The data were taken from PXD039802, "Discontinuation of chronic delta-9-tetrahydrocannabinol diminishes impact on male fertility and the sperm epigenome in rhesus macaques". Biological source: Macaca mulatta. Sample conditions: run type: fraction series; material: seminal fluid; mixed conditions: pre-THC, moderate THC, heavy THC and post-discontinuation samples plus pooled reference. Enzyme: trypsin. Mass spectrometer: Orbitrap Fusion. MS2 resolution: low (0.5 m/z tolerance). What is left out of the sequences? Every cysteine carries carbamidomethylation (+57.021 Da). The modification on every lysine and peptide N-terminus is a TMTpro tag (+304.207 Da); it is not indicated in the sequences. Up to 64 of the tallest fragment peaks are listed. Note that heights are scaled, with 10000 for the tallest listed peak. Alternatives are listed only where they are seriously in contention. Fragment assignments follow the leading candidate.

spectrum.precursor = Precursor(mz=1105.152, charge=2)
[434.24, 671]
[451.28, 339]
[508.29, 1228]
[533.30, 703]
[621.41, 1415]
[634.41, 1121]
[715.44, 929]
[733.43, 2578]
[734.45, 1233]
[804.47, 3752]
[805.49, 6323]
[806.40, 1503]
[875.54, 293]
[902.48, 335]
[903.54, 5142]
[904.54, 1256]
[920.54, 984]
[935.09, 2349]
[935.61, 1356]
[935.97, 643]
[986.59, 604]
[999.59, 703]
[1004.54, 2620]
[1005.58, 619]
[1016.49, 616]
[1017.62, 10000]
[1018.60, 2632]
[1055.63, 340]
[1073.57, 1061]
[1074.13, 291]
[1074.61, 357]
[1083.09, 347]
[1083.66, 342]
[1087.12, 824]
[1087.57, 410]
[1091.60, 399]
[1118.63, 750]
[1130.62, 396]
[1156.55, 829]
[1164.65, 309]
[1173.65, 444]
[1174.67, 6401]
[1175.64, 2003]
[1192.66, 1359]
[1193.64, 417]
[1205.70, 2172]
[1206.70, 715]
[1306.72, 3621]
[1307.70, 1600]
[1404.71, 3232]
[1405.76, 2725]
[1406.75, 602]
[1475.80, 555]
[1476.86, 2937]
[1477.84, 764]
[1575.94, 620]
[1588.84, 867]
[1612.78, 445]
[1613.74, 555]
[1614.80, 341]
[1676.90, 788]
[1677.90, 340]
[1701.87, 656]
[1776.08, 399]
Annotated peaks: y1+ = 451.28 | y2+ = 508.29 | y3+ = 621.41 | y4+ = 734.45 | y5+ = 805.49 | y6+ = 920.54 | y7+ = 1017.62 | y8+ = 1118.63 | y9+ = 1205.70 | y10+ = 1306.72 | y11+ = 1405.76 | y12+ = 1476.86 | y13+ = 1575.94 | y14+ = 1676.90 | y15+ = 1776.08 | b2+ = 533.30 | b3+ = 634.41 | b4+ = 733.43 | b5+ = 804.47 | b6+ = 903.54 | b7+ = 1004.54 | b8+ = 1091.60 | b9+ = 1192.66 | b11+ = 1404.71 | b12+ = 1475.80 | b13+ = 1588.84 | b14+ = 1701.87 | y6-H2O+ = 902.48 | y7-H2O+ = 999.59 | b4-H2O+ = 715.44 | b7-H2O+ = 986.59 | b8-H2O+ = 1073.57 | b9-H2O+ = 1174.67 | a6+ = 875.54 | a9+ = 1164.65 | y5+ iso1 = 806.40 | b6+ iso1 = 904.54 | b7+ iso1 = 1005.58 | y7+ iso1 = 1018.60 | b9-H2O+ iso1 = 1175.64 | b9+ iso1 = 1193.64 | y9+ iso1 = 1206.70 | y10+ iso1 = 1307.70 | y11+ iso1 = 1406.75 | y12+ iso1 = 1477.84 | y14+ iso1 = 1677.90
Best candidate: EVTVAVTSTPN(deam)AILGK
Est. probability: 99%
Runners-up: nothing close
Modifications: deamidation on N11 | Chemical formula: C86[13C]14H171N19[15N]4O31 | Bond coverage: 15 of 15 | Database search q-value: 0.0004 | Protein match: Protein-glutamine gamma-glutamyltransferase 4 (TGM4, A0A5F8AHV0) | Protein positions: 100-115 | Organism: Macaca mulatta | Neutral mass: 2208.289 Da